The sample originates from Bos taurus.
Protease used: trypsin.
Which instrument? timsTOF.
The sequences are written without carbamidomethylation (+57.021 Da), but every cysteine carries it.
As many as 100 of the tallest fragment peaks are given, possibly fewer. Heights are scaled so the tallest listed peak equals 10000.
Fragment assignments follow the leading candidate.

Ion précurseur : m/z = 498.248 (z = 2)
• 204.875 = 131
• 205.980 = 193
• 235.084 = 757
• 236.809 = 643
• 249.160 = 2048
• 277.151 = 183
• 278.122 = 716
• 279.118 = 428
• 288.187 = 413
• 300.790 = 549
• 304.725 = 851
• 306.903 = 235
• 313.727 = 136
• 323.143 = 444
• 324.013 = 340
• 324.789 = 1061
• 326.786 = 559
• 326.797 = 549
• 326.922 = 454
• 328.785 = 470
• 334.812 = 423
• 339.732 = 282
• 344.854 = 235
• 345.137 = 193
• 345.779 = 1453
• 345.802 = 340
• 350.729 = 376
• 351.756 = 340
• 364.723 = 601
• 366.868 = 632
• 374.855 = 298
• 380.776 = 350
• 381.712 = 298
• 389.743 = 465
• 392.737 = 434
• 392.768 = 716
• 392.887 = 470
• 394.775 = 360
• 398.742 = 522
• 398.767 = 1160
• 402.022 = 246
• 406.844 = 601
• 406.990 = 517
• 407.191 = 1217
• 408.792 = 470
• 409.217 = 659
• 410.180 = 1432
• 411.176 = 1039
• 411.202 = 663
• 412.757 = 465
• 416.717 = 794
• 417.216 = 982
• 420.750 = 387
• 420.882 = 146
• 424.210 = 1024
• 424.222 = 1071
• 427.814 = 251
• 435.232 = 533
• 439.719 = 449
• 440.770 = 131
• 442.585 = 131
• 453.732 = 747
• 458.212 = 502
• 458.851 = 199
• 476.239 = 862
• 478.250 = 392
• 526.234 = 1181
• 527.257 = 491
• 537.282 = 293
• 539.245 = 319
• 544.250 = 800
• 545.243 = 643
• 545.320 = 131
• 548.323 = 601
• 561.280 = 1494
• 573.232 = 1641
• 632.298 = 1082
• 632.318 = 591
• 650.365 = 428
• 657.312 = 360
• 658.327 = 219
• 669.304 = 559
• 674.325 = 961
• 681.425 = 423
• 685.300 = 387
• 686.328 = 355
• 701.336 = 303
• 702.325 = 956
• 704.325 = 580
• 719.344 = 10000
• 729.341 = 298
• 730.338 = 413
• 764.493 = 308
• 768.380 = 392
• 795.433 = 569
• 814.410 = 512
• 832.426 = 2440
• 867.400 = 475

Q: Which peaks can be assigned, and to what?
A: 424.222: y3 +NYK, 561.280: y4 +H, 632.318: y5 +A, 719.344: y6 +S, 832.426: y7 +L, 416.717: y7++, 277.151: b2 +YL, 435.232: b4 +SA, 686.328: b6 +HN, 407.191: y3-NH3, 544.250: y4-NH3, 701.336: y6-H2O, 702.325: y6-NH3, 814.410: y7-H2O, 417.216: b4-H2O, 669.304: b6-NH3, 249.160: a2, 409.217: int. LSAH, 410.180: int. SAHN

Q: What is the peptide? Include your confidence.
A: YLSAHNYK
Confidence: 99%